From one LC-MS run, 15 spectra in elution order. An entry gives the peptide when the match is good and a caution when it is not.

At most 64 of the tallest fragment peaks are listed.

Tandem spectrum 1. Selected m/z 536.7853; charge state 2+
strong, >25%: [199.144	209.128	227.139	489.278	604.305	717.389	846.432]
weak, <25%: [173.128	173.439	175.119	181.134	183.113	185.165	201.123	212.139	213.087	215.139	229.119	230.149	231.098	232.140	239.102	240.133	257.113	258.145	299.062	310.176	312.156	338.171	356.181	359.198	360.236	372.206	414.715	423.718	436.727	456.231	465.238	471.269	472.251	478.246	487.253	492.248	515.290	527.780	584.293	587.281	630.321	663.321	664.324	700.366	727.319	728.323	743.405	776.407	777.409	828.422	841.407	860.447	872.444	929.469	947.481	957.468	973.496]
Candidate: [+26.0157]-VTEIDEKGR, 80%; alternatively something else, 20%
Observed mass: 1071.556 Da
Peak identities: 846.432 y7, 199.144 a2, 717.389 y6, 604.305 y5, 209.128 b2-H2O, 227.139 b2, 489.278 y4, 338.171 b3-H2O, 360.236 y3, 828.422 y7-H2O, 356.181 b3, 947.481 y8, 465.238 y8-H2O++, 232.140 y2, 175.119 y1, 527.780 precursor-H2O++, 414.715 y7-H2O++, 359.198 y6++, 587.281 y5-NH3, 229.119 int. ID, 230.149 int. EK-CO, 929.469 y8-H2O, 213.087 int. TE-H2O, 231.098 int. TE, 472.251 y4-NH3, 700.366 y6-NH3, 471.269 y4-H2O, 584.293 b5, 240.133 int. EK-H2O, 258.145 int. EK, 423.718 y7++, 201.123 int. ID-CO

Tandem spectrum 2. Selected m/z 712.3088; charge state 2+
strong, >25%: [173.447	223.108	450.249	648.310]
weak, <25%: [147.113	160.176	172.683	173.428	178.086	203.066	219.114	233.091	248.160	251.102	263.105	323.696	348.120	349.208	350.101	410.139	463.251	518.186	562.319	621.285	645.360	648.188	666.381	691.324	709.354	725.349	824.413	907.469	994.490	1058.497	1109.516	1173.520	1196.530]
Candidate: YSDSM[+15.9949]VM[+31.9898]VNTTK, 90%
Mods: oxidation on M5 and dioxidation on M7 | Elemental formula: C57H94N14O24S2 | Error: +1.7 ppm | Source protein: Polyribonucleotide nucleotidyltransferase (pnp, Q18BI4) | Location: 35-46 | Observed mass: 1422.603 Da | Residues whose order the peaks leave open: Y1-S2, D3-M5
Peak identities: 223.108 a2, 725.349 y6, 824.413 y7, 251.102 b2, 562.319 y5, 463.251 y4, 349.208 y3, 994.490 y9-CH4SO, 248.160 y2, 348.120 b3-H2O, 147.113 y1, 1109.516 y10-CH4SO, 1173.520 y10, 410.139 int. M[+15.9949]VM[+31.9898], 233.091 b2-H2O, 350.101 int. DSM[+15.9949]

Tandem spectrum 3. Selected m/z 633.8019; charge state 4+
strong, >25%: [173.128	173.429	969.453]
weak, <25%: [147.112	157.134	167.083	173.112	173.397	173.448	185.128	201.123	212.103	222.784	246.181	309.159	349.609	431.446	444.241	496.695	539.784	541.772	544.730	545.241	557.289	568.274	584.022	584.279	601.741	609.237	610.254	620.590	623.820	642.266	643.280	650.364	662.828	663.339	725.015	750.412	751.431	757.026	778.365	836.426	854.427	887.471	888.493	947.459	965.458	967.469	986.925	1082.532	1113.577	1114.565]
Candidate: TVPN[+0.9840]GM[+15.9949]GYKENPNPEHYNINVK, 70%; alternatively TVPNGM[+15.9949]GYKEN[+0.9840]PNPEHYNINVK, 10%; alternatively something else, 20%
Observed mass: 2531.178 Da
Peak identities (best match): 173.128 a2, 201.123 b2, 1113.577 y9, 557.289 y9++, 444.241 y7++, 147.112 y1, 750.412 y6, 887.471 y7, 662.828 y11++, 246.181 y2

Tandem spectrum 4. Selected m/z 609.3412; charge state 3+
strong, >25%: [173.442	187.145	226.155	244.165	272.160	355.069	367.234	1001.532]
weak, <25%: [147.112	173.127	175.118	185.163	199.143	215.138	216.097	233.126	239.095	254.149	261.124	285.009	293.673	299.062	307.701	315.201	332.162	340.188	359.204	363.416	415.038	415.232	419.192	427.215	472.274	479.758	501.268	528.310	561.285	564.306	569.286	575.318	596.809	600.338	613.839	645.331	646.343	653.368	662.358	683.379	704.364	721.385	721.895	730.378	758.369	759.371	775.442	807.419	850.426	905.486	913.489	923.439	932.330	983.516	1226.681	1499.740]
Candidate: [+42.0106]-KTISQPKPELSPYAPK, 70%; alternatively K[+42.0106]TISQPKPELSPYAPK, 15%
The site of the modification is ambiguous.
Source protein: Polyribonucleotide nucleotidyltransferase (pnp, Q18BI4) | Location: 541-556 | Observed mass: 1825.002 Da
Peak identities (best match): 244.165 y2, 226.155 y2-H2O, 1001.532 y9, 272.160 b2, 367.234 b3-H2O, 983.516 y9-H2O, 1226.681 y11, 575.318 y5, 147.112 y1, 645.331 y6-NH3, 662.358 y6, 775.442 y7, 254.149 b2-H2O, 315.201 y3, 332.162 int. PYA, 721.385 y13++, 340.188 b6-H2O++, 600.338 b5, 419.192 int. SPYA, 501.268 y9++, 472.274 b4, 613.839 y11++

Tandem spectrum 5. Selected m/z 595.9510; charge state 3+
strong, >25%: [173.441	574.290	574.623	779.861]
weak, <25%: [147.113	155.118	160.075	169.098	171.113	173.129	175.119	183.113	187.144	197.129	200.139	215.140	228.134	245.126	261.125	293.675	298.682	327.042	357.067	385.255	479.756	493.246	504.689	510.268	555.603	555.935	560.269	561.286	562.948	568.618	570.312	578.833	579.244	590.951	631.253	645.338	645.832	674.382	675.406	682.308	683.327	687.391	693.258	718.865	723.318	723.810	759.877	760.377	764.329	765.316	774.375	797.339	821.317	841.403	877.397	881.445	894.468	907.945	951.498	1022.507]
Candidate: NIIAYREEN[+0.9840]GDFTSR, 85%; alternatively something else, 15%
Mods: deamidation on N9 | Elemental formula: C76H116N22O28 | Error: -1.0 ppm | Source protein: S1 RNA-binding domain-containing protein (CD630_01450, Q18CN4) | Location: 505-519 | Observed mass: 1784.831 Da | Residues whose order the peaks leave open: N1-I2, A4-E8, G10-D11, F12-S14
Peak identities: 779.861 y13++, 200.139 a2, 723.318 y12++, 175.119 y1, 682.308 y6, 228.134 b2, 510.268 y4, 797.339 y7, 493.246 y4-NH3, 245.126 y2-NH3

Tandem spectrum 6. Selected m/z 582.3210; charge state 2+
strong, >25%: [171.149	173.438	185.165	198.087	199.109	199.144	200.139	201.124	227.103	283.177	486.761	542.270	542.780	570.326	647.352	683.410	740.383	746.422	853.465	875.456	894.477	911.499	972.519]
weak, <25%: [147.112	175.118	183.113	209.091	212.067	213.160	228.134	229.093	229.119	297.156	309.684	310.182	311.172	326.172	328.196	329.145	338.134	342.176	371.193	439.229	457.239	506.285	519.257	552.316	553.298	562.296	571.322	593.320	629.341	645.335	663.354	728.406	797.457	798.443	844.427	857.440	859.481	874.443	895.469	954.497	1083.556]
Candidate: [+26.0157]-NGIIFSPHPR, 70%; alternatively something else, 30%
Observed mass: 1162.627 Da
Peak identities: 853.465 y7, 740.383 y6, 198.087 b2, 283.177 a3, 311.172 b3, 175.118 y1, 593.320 y5, 571.322 b5, 297.156 y5++, 874.443 b8-H2O, 506.285 y4

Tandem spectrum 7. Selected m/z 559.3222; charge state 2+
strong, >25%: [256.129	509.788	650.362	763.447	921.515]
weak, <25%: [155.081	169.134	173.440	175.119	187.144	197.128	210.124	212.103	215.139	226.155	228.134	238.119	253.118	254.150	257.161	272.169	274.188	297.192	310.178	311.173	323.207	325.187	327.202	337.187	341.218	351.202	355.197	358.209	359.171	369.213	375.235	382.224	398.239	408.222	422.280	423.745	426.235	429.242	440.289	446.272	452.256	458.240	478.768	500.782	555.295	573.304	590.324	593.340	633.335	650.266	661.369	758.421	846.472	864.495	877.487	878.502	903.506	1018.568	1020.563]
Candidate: no reliable match
Observed mass: 1116.630 Da

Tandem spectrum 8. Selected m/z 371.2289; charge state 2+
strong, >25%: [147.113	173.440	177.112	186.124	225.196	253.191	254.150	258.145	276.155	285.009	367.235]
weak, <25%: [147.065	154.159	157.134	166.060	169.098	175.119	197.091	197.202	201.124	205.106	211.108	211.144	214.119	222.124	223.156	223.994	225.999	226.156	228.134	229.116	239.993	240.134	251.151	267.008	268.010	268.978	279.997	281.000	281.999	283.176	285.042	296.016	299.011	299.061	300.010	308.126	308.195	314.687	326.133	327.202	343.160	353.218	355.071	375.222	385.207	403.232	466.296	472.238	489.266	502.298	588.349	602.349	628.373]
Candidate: [+26.0157]-LGGIVEK, 90%
Mods: an acetaldehyde adduct on the N-terminus | Error: +0.0 ppm | Source protein: S-layer protein (slpA, Q2N3T5) | Location: 242-248 | Observed mass: 740.443 Da | Residues whose order the peaks leave open: none
Peak identities: 367.235 b4, 258.145 y2-H2O, 254.150 b3, 276.155 y2, 147.113 y1, 327.202 int. GGIV, 228.134 int. GGI, 375.222 y3, 226.156 a3, 602.349 y6, 466.296 b5

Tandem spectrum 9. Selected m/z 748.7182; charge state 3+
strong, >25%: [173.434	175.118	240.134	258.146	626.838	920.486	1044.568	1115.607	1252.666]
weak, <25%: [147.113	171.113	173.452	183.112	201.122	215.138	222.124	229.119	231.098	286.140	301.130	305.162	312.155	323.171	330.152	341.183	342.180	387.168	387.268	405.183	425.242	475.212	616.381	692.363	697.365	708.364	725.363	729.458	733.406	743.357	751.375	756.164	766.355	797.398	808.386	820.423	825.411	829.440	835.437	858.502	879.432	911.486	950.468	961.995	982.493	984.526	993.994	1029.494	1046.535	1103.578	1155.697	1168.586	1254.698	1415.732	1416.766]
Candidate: EKMPVELYHAGEEITQLVR isolated at M+2, 90%
Mods: none | Elemental formula: C99H160N26O31S | Source protein: Polyribonucleotide nucleotidyltransferase (pnp, Q18BI4) | Location: 229-247 | Observed mass: 2243.133 Da (M+2 peak) | Residues whose order the peaks leave open: E1-K2, M3-V5, E6-L7, G11-E12, T15-Q16, L17-V18
Peak identities: 240.134 b2-H2O, 1044.568 y9, 1115.607 y10, 1252.666 y11, 258.146 b2, 626.838 y11++, 175.118 y1, 616.381 y5, 1415.732 y12, 215.138 int. IT, 858.502 y7, 729.458 y6, 829.440 y14++, 708.364 y12++, 201.122 int. VE-CO, 229.119 int. VE, 301.130 int. YH, 820.423 y14-H2O++, 387.268 y3

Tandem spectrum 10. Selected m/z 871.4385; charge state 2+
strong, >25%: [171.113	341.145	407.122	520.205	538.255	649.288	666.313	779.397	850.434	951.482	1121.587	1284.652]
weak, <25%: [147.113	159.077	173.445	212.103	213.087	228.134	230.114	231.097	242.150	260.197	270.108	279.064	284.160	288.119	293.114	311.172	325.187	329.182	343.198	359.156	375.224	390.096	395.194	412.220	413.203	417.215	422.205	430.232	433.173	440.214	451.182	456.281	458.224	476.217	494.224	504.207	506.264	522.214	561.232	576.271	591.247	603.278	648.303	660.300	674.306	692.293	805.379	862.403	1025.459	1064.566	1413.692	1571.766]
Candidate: VAGTEYGITAIQM[+31.9898]DIK, 90%
Mods: dioxidation on M13 | Elemental formula: C75H124N18O27S | Error: +1.2 ppm | Source protein: Polyribonucleotide nucleotidyltransferase (pnp, Q18BI4) | Location: 497-512 | Observed mass: 1740.862 Da | Residues whose order the peaks leave open: V1-A2
Peak identities: 951.482 y8, 1121.587 y10, 666.313 y5, 1284.652 y11, 850.434 y7, 779.397 y6, 171.113 b2, 538.255 y4, 649.288 y5-NH3, 520.205 int. IQM[+31.9898]D, 407.122 int. QM[+31.9898]D, 270.108 int. GTE-H2O, 1064.566 y9, 648.303 y5-H2O, 440.214 b5-H2O, 228.134 b3, 311.172 b4-H2O, 260.197 y2, 212.103 int. AGT-H2O, 359.156 int. AGTE, 1413.692 y12, 603.278 b6-H2O, 343.198 int. GITA, 329.182 b4, 288.119 int. GTE, 375.224 y3, 147.113 y1, 230.114 int. AGT, 159.077 int. GT, 231.097 int. TE, 660.300 b7-H2O, 213.087 int. TE-H2O, 242.150 int. IQ, 430.232 a5, 293.114 int. EY, 458.224 b5, 451.182 int. GTEY, 1571.766 y14, 279.064 int. M[+31.9898]D, 476.217 int. AIQM[+31.9898]

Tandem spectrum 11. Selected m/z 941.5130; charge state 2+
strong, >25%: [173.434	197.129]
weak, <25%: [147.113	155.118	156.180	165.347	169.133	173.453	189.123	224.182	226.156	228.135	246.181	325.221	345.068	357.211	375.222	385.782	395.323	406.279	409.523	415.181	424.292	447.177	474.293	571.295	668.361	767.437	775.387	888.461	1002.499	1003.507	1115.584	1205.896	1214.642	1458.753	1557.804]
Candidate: [+26.0157]-VAKVEDVLNIGDEVEVK, 90%
Mods: an acetaldehyde adduct on the N-terminus | Error: +1.0 ppm | Source protein: Polyribonucleotide nucleotidyltransferase (pnp, Q18BI4) | Location: 661-677 | Observed mass: 1881.011 Da | Residues whose order the peaks leave open: V1-A2, E5-D6, G11-E13
Peak identities: 197.129 b2, 424.292 b4, 169.133 a2, 775.387 y7, 1115.584 y10, 246.181 y2, 325.221 b3, 888.461 y8, 1458.753 y13, 1003.507 y9 13C, 147.113 y1, 474.293 y4, 668.361 b6, 1002.499 y9, 357.211 y3-H2O, 1214.642 y11, 1557.804 y14, 228.135 int. LN, 767.437 b7, 375.222 y3, 406.279 b4-H2O, 415.181 int. IGDE

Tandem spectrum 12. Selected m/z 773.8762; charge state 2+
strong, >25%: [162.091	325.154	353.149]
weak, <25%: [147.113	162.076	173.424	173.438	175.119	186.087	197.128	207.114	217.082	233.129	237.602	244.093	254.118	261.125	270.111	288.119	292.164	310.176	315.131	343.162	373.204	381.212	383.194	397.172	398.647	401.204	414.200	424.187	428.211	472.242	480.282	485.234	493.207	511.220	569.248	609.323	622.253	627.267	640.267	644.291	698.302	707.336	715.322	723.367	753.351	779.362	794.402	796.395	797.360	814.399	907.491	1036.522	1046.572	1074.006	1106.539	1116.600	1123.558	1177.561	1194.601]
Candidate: [+26.0157]-YYASEIANEVAYK, 85%; alternatively something else, 15%
Mods: an acetaldehyde adduct on the N-terminus | Error: +1.8 ppm | Source protein: Acyl-CoA dehydrogenase, short-chain specific (acdB, Q188I5) | Location: 319-331 | Observed mass: 1545.738 Da | Residues whose order the peaks leave open: Y1-Y2
Peak identities: 325.154 a2, 162.091 a1, 353.149 b2, 1194.601 y11, 424.187 b3, 1123.558 y10, 381.212 y3, 794.402 y7, 310.176 y2, 480.282 y4, 907.491 y8, 723.367 y6, 343.162 int. NEV, 414.200 int. ANEV, 622.253 b5-H2O, 147.113 y1, 640.267 b5, 1036.522 y9, 493.207 b4-H2O, 511.220 b4, 315.131 int. ANE, 609.323 y5, 244.093 int. NE, 401.204 int. ASEI, 753.351 b6, 1177.561 y11-NH3, 288.119 int. ASE, 1106.539 y10-NH3, 292.164 y2-H2O, 186.087 int. AN, 217.082 int. SE

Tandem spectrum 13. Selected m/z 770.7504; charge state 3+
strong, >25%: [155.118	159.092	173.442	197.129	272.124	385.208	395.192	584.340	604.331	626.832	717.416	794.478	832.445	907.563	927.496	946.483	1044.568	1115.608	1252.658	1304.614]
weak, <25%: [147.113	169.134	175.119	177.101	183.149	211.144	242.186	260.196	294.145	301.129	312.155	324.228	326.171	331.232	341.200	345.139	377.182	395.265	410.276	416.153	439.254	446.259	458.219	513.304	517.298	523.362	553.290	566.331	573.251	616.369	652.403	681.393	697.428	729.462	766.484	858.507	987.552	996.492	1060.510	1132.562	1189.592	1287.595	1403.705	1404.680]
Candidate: AAELKAPIIVN[+0.9840]GWNDLSADAIK, 90%
Mods: deamidation on N11 | Elemental formula: C104H168N26O33 | Error: +1.1 ppm | Source protein: Cell wall binding protein cwp2 (cwp2, Q183M5) | Location: 468-489 | Observed mass: 2309.229 Da | Residues whose order the peaks leave open: A1-E3
Peak identities: 794.478 b8, 907.563 b9, 159.092 imm(W), 584.340 b6, 946.483 y9, 1304.614 y12, 604.331 y6, 832.445 y8, 272.124 b3, 717.416 y7, 385.208 b4, 517.298 y5, 1189.592 y11, 331.232 y3, 566.331 b6-H2O, 446.259 y4, 1132.562 y10, 147.113 y1, 345.139 int. SADA, 341.200 b7++, 681.393 b7, 301.129 int. WN, 260.196 y2, 513.304 b5, 324.228 int. PII, 395.265 int. APII, 766.484 a8, 1287.595 y12-NH3, 410.276 int. LKAP, 211.144 int. PI, 183.149 int. PI-CO, 242.186 y2-H2O

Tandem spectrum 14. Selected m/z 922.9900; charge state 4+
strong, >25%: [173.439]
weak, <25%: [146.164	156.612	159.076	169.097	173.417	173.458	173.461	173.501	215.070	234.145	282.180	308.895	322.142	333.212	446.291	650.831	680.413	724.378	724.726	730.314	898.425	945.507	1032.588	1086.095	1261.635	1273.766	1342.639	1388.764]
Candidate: SAYSSGKPAIGVGAGNTPAIIDDSADIKTAVN[+0.9840]SILVSK, 50%; alternatively something else, 50%
Observed mass: 3687.931 Da
Peak identities: 1086.095 y21++, 1032.588 y10, 945.507 y18++, 234.145 y2, 333.212 y3, 1273.766 y12, 282.180 int. PAI, 446.291 y4, 322.142 b3, 159.076 b2

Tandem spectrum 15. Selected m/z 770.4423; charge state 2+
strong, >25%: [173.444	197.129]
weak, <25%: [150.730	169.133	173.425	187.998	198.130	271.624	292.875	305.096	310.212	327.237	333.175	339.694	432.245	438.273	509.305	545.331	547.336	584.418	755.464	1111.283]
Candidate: [+26.0157]-LGIQAFEPILVEGK, 90%
Mods: an acetaldehyde adduct on the N-terminus | Error: -0.5 ppm | Source protein: DNA-directed RNA polymerase subunit beta' (rpoC, Q18CF3) | Location: 421-434 | Observed mass: 1538.870 Da | Residues whose order the peaks leave open: L1-G2, F6-E7, P8-I9, E12-K14
Peak identities: 197.129 b2, 438.273 b4, 169.133 a2, 310.212 b3, 509.305 b5, 755.464 y7, 432.245 y4, 545.331 y5, 333.175 y3, 198.130 b2 13C

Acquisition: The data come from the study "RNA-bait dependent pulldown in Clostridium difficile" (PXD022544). The sample was sourced from Clostridioides difficile 630. Conditions of this sample: strain: 630; material: cell lysate; extract: RNA-bait pull-down eluate (streptavidin beads). Digestion was done with trypsin. Setup: Orbitrap Fusion, HCD.